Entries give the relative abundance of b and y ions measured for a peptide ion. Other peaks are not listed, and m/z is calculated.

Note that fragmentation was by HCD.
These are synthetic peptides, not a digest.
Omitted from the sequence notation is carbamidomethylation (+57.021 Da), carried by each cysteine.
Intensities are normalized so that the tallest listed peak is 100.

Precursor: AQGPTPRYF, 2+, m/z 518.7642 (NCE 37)
> 837.425   100 <y7>
> 780.404   24 <y6>
> 683.351   11 <y5>
> 582.303   53 <y4>
> 485.251   3 <y3>
> 390.706   3 <y6++>
> 329.150   2 <y2>
> 291.655   4 <y4++>
> 257.124   7 <b3>
> 200.103   29 <b2>
> 166.086   3 <y1>

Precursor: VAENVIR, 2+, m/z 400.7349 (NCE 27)
> 701.394   92 <y6>
> 630.357   100 <y5>
> 501.314   35 <y4>
> 414.198   2 <b4>
> 387.271   7 <y3>
> 351.201   1 <y6++>
> 300.155   2 <b3>
> 288.203   12 <y2>
> 175.119   17 <y1>
> 171.113   36 <b2>

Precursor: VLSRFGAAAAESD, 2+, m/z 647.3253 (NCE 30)
> 1194.575   2 <y12>
> 1081.491   15 <y11>
> 1073.574   58 <b11>
> 994.459   1 <y10>
> 944.531   61 <b10>
> 873.494   61 <b9>
> 802.457   34 <b8>
> 731.420   14 <b7>
> 660.383   4 <b6>
> 603.361   4 <b5>
> 580.807   4 <b12++>
> 563.231   2 <y6>
> 537.291   5 <b11++>
> 492.194   3 <y5>
> 472.769   14 <b10++>
> 456.293   7 <b4>
> 437.251   29 <b9++>
> 421.157   5 <y4>
> 401.732   13 <b8++>
> 366.214   2 <b7++>
> 350.119   10 <y3>
> 221.077   100 <y2>
> 213.160   10 <b2>
> 134.045   29 <y1>

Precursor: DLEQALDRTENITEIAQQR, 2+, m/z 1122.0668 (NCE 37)
> 1940.956   1 <b17>
> 1812.897   4 <b16>
> 1741.860   7 <b15>
> 1628.776   21 <b14>
> 1499.734   3 <b13>
> 1398.686   5 <b12>
> 1302.665   24 <y11>
> 1285.602   17 <b11>
> 1201.617   14 <y10>
> 1171.559   14 <b10>
> 1072.575   25 <y9>
> 1064.553   51 <y18++>
> 1042.516   10 <b9>
> 1008.011   3 <y17++>
> 958.532   11 <y8>
> 943.490   19 <y16++>
> 941.469   10 <b8>
> 879.461   6 <y15++>
> 845.448   25 <y7>
> 843.942   3 <y14++>
> 787.400   4 <y13++>
> 785.368   2 <b7>
> 750.370   3 <b13++>
> 744.400   10 <y6>
> 729.887   100 <y12++>
> 699.847   2 <b12++>
> 670.341   5 <b6>
> 643.305   5 <b11++>
> 615.357   40 <y5>
> 557.257   21 <b5>
> 502.273   23 <y4>
> 486.219   11 <b4>
> 431.236   12 <y3>
> 358.161   19 <b3>
> 303.178   12 <y2>
> 229.118   30 <b2>
> 175.119   51 <y1>

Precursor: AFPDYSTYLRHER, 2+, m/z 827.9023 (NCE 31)
> 1480.686   7 <b12>
> 1436.692   5 <y11>
> 1214.584   4 <b10>
> 1061.549   1 <y8>
> 792.384   7 <y12++>
> 718.849   57 <y11++>
> 612.810   100 <y9++>
> 531.278   2 <y8++>
> 487.762   2 <y7++>
> 441.220   16 <y3>
> 304.162   5 <y2>
> 219.113   7 <b2>
> 175.119   36 <y1>

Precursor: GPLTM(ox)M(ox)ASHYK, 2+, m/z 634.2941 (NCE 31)
> 1113.507   17 <y9>
> 1000.423   47 <y8>
> 958.412   7 <b9>
> 899.375   23 <y7>
> 752.340   20 <y6>
> 605.783   23 <y10++>
> 605.304   22 <y5>
> 557.257   9 <y9++>
> 534.267   12 <y4>
> 500.715   22 <y8++>
> 479.710   7 <b9++>
> 450.191   9 <y7++>
> 447.235   18 <y3>
> 369.213   17 <b4>
> 310.176   44 <y2>
> 268.166   22 <b3>
> 155.081   100 <b2>
> 147.113   34 <y1>

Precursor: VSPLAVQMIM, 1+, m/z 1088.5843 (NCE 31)
> 939.533   6 <b9>
> 902.484   10 <y8>
> 826.449   31 <b8>
> 695.409   27 <b7>
> 567.350   52 <b6>
> 522.241   9 <y4>
> 468.282   100 <b5>
> 397.245   13 <b4>
> 284.160   7 <b3>
> 263.142   8 <y2>
> 150.058   3 <y1>

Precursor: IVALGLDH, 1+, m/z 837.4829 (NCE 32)
> 625.330   68 <y6>
> 554.293   63 <y5>
> 454.302   25 <b5>
> 441.209   100 <y4>
> 384.188   32 <y3>
> 284.197   87 <b3>
> 271.104   100 <y2>
> 213.160   34 <b2>
> 156.077   78 <y1>